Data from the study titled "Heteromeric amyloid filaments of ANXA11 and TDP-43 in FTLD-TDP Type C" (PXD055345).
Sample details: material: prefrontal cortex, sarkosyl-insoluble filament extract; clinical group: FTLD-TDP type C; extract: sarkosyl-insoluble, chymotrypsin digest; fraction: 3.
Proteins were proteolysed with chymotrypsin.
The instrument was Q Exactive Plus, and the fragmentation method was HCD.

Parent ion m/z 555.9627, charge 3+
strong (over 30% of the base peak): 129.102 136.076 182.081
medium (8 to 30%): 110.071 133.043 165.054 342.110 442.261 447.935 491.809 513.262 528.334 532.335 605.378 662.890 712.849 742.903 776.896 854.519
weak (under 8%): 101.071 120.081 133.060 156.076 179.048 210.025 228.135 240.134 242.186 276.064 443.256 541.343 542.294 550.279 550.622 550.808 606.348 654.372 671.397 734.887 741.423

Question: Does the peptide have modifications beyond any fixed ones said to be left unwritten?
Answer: Yes, the peptide is modified: carbamidomethylation on C13.

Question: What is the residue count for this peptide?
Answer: Peptide length = 14 residues.

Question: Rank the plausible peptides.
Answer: {"LKIRSAGQKVQDC(cam)Y": 0.99}

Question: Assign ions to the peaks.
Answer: 136.08 = Imm-Y | 182.08 = y1 | 712.85 = y12++ | 662.89 = b12++ | 776.90 = y13++ | 742.90 = b13++ | 133.04 = Imm-C(cam) | 605.38 = b11++ | 854.52 = b8 | 532.34 = b10-H2O++ | 342.11 = y2 | 491.81 = b9++ | 654.37 = b12-NH3++ | 101.07 = Imm-Q | 242.19 = b2 | 276.06 = internal-DC(cam) | 541.34 = b10++ | 228.14 = internal-VQ

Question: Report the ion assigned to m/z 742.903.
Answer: m/z 742.903 is identified as b13++, representing the first 13 residues (LKIRSAGQKVQDC), charge 2+.

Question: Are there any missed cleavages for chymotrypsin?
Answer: 1 missed: after L1.